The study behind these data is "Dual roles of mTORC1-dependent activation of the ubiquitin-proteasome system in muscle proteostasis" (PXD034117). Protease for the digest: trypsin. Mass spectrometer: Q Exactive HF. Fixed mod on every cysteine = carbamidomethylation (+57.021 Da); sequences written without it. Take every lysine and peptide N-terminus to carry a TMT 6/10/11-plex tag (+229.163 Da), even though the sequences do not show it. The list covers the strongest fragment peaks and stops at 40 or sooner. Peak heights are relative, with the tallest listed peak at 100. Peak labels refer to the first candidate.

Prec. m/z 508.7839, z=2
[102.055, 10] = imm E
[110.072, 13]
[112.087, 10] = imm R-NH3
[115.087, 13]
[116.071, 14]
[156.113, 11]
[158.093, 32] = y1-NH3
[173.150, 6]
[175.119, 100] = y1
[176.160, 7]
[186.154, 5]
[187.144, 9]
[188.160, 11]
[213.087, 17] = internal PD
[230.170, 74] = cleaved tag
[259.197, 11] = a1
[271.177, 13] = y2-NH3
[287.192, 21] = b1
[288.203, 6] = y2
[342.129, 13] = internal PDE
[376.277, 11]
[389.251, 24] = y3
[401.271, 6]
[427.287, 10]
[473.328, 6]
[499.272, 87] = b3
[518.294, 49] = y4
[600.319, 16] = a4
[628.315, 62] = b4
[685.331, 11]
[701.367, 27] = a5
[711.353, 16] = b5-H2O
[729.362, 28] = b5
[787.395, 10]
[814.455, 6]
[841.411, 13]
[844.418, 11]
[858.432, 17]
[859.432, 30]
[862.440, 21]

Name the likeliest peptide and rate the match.
GPDETLR
Probability correct: 0.99

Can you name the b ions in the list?
b1, b3, b4 and b5.

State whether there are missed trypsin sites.
No missed sites.

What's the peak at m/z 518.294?
The m/z 518.294 peak is y4, meaning the last 4 residues (ETLR), charge 1+.